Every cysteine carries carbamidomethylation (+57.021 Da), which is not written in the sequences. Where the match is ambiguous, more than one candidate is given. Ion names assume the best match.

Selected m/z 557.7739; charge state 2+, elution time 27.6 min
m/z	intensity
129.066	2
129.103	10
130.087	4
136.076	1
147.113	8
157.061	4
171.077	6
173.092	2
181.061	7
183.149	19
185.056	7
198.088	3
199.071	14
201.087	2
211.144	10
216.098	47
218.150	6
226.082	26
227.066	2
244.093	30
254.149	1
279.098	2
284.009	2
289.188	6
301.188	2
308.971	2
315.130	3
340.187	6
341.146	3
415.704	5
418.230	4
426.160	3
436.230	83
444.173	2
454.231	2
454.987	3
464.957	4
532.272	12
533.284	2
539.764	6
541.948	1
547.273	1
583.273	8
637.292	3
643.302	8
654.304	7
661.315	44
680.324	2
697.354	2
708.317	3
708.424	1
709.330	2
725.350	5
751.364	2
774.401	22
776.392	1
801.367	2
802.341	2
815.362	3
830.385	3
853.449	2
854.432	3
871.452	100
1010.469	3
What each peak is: 129.103 = y1-18 | 130.087 = y1-17 | 147.113 = y1 | 173.092 = int. EA-28 | 183.149 = int. PI-28 | 201.087 = int. EA | 211.144 = int. PI | 216.098 = a2 | 218.150 = y2 | 226.082 = b2-18 | 227.066 = b2-17 | 244.093 = b2 | 289.188 = y3 | 315.130 = int. NEA | 340.187 = int. EPI | 341.146 = b3 | 418.230 = y4 | 436.230 = y8(2+) | 444.173 = int. ENEA | 454.231 = b4 | 532.272 = y5 | 583.273 = b5 | 643.302 = y6-18 | 661.315 = y6 | 774.401 = y7 | 853.449 = y8-18 | 854.432 = y8-17 | 871.452 = y8
Leading candidate: NEPIENEAAK - 0.99
Modifications: none | Monoisotopic mass: 1113.5302 Da | Explained intensity: 80% | Source protein: Succinate--CoA ligase [GDP-forming] subunit beta, mitochondrial (SUCLG2, Q96I99) | Residues whose order the peaks leave open: N1-E2

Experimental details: Sample source (organism): Homo sapiens. Peptide fragmentation: HCD.